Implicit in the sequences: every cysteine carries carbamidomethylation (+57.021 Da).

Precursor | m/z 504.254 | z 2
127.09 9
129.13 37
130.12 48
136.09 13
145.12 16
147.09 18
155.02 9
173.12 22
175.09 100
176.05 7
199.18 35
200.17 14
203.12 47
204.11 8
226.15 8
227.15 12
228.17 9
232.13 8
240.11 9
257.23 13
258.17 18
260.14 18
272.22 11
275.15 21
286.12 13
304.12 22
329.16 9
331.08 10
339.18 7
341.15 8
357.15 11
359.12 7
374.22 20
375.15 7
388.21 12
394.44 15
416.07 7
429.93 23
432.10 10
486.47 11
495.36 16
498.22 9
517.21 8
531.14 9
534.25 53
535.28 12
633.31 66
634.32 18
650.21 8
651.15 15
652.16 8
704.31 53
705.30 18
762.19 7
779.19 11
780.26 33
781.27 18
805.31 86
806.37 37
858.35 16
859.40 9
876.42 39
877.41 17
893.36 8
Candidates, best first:
#1 MATAVCVQK [99%]
Modifications: only the fixed ones | Elemental formula: C41H74N12O13S2 | Theoretical neutral mass: 1006.4940 Da | Explained intensity: 56% | Bonds covered: 8 of 8 | Measured neutral mass: 1006.493 Da
Labelled peaks: 175.09 = a(2), 805.31 = y(7), 633.31 = y(5), 704.31 = y(6), 534.25 = y(4), 203.12 = b(2), 876.42 = y(8), 129.13 = y(1)-H2O, 806.37 = y(7) M+1, 304.12 = b(3), 275.15 = y(2), 374.22 = y(3), 705.30 = y(6) M+1, 147.09 = y(1), 877.41 = y(8) M+1, 495.36 = p-H2O²⁺, 286.12 = b(3)-H2O, 257.23 = y(2)-H2O, 535.28 = y(4) M+1, 357.15 = b(4)-H2O or y(3)-NH3, 517.21 = y(4)-NH3, 375.15 = b(4)

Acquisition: Taxonomy: Plasmodium berghei anka. Fragment m/z values are accurate only to about 0.5.